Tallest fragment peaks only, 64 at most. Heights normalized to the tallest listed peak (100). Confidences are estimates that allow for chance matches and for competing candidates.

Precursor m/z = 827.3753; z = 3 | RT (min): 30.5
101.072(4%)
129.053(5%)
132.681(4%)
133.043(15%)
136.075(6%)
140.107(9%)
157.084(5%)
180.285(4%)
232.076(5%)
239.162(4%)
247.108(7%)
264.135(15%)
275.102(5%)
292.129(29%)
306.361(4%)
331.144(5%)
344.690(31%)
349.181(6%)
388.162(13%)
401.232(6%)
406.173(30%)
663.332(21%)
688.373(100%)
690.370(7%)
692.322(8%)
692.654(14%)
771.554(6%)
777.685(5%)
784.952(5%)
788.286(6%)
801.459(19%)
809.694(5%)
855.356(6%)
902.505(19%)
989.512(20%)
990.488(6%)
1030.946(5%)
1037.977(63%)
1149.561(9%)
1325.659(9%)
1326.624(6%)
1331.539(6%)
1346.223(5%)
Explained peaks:
m/z 101.07: a1
m/z 133.04: imm. C(cam)
m/z 136.08: imm. Y
m/z 232.08: int. AC[Carbamidomethyl]
m/z 264.14: a2
m/z 275.10: b2-NH3
m/z 292.13: b2
m/z 344.69: y6^2
m/z 388.16: b3-H2O
m/z 401.23: y7^2
m/z 406.17: b3
m/z 688.37: y6
m/z 692.32: y19^3
m/z 692.65: y19^3 iso1
m/z 801.46: y7
m/z 902.51: y8
m/z 1037.98: y19^2
m/z 1149.56: y10
m/z 1331.54: b12
Putative peptide: QYNPPQQDSSDAC[Carbamidomethyl]STLPKSSRN [highly likely]
Calculated monoisotopic mass: 2479.1034 Da
Share of listed intensity explained: 71%
Protein: Adhesion G protein-coupled receptor A3 (ADGRA3, Q8IWK6)
Position in protein: 1231-1252
Species: Homo sapiens
Stretches of unproven order: Q1-Y2, P4-A12, C13-S14, P17-N22

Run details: organism=Homo sapiens. The sample: strain: Jurkat; extract: K-GG peptide immunoprecipitation; method: SILAC triple labelling (light/medium/heavy), basic reversed-phase fractionation; fraction: basic reversed-phase fraction 6. The experiment used HCD for fragmentation.